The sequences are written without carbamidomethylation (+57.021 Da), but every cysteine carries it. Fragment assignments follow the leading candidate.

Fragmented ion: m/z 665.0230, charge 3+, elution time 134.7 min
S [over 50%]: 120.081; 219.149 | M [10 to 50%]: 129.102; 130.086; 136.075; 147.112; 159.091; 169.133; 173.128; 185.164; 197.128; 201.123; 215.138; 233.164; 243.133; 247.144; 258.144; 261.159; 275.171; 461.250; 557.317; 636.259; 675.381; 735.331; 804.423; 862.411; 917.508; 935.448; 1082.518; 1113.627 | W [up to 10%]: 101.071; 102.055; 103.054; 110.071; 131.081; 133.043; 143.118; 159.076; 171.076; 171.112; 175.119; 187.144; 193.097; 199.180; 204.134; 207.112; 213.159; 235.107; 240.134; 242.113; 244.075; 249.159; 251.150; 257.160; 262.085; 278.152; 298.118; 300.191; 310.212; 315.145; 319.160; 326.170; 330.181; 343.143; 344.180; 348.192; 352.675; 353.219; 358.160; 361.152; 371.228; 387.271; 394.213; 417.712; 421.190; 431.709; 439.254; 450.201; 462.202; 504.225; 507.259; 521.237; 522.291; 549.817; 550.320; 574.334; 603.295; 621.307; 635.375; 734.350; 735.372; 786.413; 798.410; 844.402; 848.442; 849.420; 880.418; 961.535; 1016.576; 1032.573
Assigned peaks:
* 101.071 = imm(Q)
* 102.055 = imm(E)
* 120.081 = imm(F)
* 129.102 = y1-H2O
* 130.086 = y1-NH3
* 133.043 = imm(C(cam))
* 147.112 = y1
* 159.091 = imm(W)
* 233.164 = a2
* 257.160 = y2-H2O
* 258.144 = y2-NH3
* 261.159 = b2
* 275.171 = y2
* 310.212 = int PVI
* 326.170 = int IET-H2O
* 343.143 = int CTV-H2O
* 344.180 = int IET
* 361.152 = int CTV
* 421.190 = b3
* 439.254 = int PVIE
* 461.250 = y3
* 462.202 = int CTVT
* 504.225 = b4-H2O
* 557.317 = y9++
* 574.334 = y4
* 603.295 = b5-H2O
* 621.307 = b5
* 675.381 = y5
* 786.413 = y6-H2O
* 804.423 = y6
* 862.411 = b8-H2O
* 880.418 = b8
* 917.508 = y7
* 1016.576 = y8
* 1113.627 = y9
Leading candidate: FICTVTGTPVIETIWQK
Certainty: 0.99
Chemical formula: C92H145N21O26S; Calculated monoisotopic mass: 1992.0390 Da; Precursor mass error: +4.1 ppm; Intensity explained: 47%; Species: Homo sapiens; Precursor neutral mass: 1992.047 Da

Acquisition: The sample was obtained from Homo sapiens. Conditions of this sample: method: strong cation exchange fractionation; extract: strong cation exchange peptide fraction; fraction: SCX fraction X. Digested with trypsin. Fragment ions were generated by HCD.